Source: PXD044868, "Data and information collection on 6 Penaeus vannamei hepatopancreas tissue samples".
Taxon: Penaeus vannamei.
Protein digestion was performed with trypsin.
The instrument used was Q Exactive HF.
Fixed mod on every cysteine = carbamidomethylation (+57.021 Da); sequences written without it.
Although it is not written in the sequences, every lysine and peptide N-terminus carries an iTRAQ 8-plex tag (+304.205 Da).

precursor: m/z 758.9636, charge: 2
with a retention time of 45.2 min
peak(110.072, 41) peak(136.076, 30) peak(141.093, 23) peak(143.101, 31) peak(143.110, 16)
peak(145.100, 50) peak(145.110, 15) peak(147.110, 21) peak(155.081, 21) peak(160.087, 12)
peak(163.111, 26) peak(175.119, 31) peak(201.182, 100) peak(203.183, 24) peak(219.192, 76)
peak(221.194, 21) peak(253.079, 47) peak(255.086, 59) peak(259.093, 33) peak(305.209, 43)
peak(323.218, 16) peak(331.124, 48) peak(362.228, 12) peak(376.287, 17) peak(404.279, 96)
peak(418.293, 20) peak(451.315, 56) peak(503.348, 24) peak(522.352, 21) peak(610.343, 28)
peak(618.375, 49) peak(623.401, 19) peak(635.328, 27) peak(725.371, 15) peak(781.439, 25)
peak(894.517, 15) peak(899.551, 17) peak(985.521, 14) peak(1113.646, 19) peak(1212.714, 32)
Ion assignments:
451.315	y1
522.352	y2
623.401	y3
899.551	y5
1113.646	y7
404.279	b1
503.348	b2
618.375	b3
781.439	b4
894.517	b5
376.287	a1
136.076	immonium Y
305.209	cleaved tag
Proposed peptide: VVDYLTAK
ID confidence: 99%
Elemental formula: C56[13C]14H117N15[15N]2O19
Theoretical neutral mass: 1515.9122 Da
Explained intensity: 33%
Neutral mass: 1515.913 Da
Residues the ladder does not order: none